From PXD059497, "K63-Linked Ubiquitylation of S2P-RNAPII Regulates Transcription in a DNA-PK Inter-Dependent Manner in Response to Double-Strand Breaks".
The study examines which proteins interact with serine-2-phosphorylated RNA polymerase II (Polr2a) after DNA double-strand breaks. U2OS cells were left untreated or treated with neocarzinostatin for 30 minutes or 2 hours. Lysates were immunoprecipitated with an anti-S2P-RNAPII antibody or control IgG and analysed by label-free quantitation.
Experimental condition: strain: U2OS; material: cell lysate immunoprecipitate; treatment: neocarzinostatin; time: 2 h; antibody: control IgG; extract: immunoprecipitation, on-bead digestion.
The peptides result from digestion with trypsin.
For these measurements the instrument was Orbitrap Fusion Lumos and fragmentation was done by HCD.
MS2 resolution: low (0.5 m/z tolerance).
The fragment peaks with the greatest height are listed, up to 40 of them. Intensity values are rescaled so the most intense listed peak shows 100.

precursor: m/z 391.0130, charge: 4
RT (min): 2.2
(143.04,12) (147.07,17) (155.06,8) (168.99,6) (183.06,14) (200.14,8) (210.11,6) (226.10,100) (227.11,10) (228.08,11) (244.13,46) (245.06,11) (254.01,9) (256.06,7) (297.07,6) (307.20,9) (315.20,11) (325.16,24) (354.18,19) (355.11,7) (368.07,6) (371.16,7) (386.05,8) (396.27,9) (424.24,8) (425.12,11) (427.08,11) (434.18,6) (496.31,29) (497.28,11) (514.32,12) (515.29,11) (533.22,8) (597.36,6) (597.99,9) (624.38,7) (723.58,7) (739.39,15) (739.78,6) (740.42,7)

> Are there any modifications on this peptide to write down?
No reportable modification.

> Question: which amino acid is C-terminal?
The residue is lysine (K).

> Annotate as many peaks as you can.
y1 +K at 147.07 | y2 +P at 244.13 | y3 +A at 315.20 | y5 +KA at 514.32 | y7 +PK at 739.39 | y10²⁺ +VVK at 533.22 | y11²⁺ +K at 597.36 | b2 +AA at 143.04 | b5 +KPK at 496.31 | b9³⁺ at 307.20 | y2-H2O at 226.10 | y3-H2O at 297.07

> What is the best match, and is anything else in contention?
  AAKPKVVKPKKAAPK - 0.99

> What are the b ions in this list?
b2, b5 and b9.